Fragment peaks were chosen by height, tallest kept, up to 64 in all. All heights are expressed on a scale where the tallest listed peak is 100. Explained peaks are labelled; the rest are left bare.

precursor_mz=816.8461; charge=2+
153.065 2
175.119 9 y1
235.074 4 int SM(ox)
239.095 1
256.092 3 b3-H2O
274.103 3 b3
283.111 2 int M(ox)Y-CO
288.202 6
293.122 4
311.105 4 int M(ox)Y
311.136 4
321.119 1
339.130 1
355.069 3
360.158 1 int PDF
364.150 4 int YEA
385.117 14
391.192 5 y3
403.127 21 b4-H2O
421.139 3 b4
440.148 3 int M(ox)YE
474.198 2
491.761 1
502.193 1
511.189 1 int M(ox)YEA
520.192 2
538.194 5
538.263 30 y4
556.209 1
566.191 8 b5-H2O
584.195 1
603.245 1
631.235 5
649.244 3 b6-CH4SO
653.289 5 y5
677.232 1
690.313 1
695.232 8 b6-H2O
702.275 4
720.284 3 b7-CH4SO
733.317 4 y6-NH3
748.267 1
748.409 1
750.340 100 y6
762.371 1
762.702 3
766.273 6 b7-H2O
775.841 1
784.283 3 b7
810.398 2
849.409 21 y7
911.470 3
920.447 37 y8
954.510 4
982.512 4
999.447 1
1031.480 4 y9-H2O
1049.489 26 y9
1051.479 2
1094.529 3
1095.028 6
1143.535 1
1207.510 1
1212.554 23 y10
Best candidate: EGSM(ox)YEAVPDFSER
Confidence: very high
Chemical formula: C69H101N17O27S
Calculated mass: 1631.6774 Da
Mass error: +0.2 ppm
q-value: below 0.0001
Protein: Pyruvate dehydrogenase E1 component (B9G79_16325, A0A1Z3NC53)
Location: 185-198
Residues whose order the peaks leave open: E1-S3, S12-E13

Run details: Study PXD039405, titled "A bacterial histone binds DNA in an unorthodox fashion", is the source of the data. Protease for the digest: trypsin. Fragmentation | HCD.